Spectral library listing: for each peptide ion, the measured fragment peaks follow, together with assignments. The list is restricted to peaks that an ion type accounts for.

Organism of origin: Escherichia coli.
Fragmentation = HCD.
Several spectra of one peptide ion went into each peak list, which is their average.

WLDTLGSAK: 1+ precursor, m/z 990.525
86.097 17 [imm L/I]
147.113 17 [y(1)]
159.091 58 [imm W]
215.137 8 [internal TL]
217.081 8 [internal DT]
218.151 9 [y(2)]
272.175 28 [a(2)]
300.170 40 [b(2)]
305.180 16 [y(3)]
344.194 14 [y(4)-H2O]
362.202 100 [y(4)]
387.187 8 [internal DTLG]
415.196 16 [b(3)]
475.287 41 [y(5)]
498.232 9 [b(4)-H2O]
516.242 15 [b(4)]
558.326 7 [y(6)-H2O]
576.333 55 [y(6)]
629.329 8 [b(5)]
691.359 45 [y(7)]
755.367 9 [b(7)-H2O]
844.426 9 [b(8)]
972.499 16 [p-H2O]
Match probability: 0.99

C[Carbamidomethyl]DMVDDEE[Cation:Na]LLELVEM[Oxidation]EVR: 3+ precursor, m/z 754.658
102.055 44 [imm E]
175.119 85 [y(1)]
274.188 90 [y(2)]
403.230 23 [y(3)]
486.268 45 [y(4)-CH4SO]
550.266 26 [y(4)]
615.311 100 [y(5)-CH4SO]
679.308 62 [y(5)]
714.379 95 [y(6)-CH4SO]
778.377 45 [y(6)]
827.463 71 [y(7)-CH4SO]
846.899 47 [y(14)-CH4SO++]
878.901 18 [y(14)++]
891.463 28 [y(7)]
956.506 66 [y(8)-CH4SO]
1020.503 24 [y(8)]
1069.593 19 [y(9)-CH4SO]
Match probability: 0.99